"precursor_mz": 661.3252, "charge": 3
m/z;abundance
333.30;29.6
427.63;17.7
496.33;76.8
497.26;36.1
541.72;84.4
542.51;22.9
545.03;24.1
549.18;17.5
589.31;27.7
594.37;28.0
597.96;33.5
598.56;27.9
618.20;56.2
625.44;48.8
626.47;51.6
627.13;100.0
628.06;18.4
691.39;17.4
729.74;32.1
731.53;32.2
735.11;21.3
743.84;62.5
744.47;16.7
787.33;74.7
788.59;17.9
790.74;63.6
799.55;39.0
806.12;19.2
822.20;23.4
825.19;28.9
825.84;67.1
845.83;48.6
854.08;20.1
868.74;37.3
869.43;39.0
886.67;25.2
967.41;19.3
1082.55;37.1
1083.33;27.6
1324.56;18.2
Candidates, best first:
- (+57.02)-AYQDRYLDLGAYYSAR, probability 70%
Ions assigned: 333.30 y_3 | 427.63 b_6 2+ | 496.33 y_4 | 541.72 b_8 2+ | 589.31 b_9-H2O 2+ | 598.56 b_9 2+ | 627.13 b_10 2+ | 691.39 b_5 | 735.11 b_12-H2O 2+ | 743.84 b_12 2+ | 787.33 y_7 | 825.84 b_13 2+ | 845.83 y_14 2+ | 868.74 b_14 2+ | 967.41 b_7 | 1082.55 b_8

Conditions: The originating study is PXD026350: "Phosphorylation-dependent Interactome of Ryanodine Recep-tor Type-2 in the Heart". Organism: Mus musculus. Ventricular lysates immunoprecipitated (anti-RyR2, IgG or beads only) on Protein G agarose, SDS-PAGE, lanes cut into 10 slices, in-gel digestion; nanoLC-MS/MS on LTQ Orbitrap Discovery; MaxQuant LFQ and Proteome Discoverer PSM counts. Experimental condition: material: heart ventricle lysate. The protease here was trypsin. The spectra come from LTQ Orbitrap Discovery, and fragmentation was by CID. Fragments were measured at unit resolution, so match them within 0.5 m/z.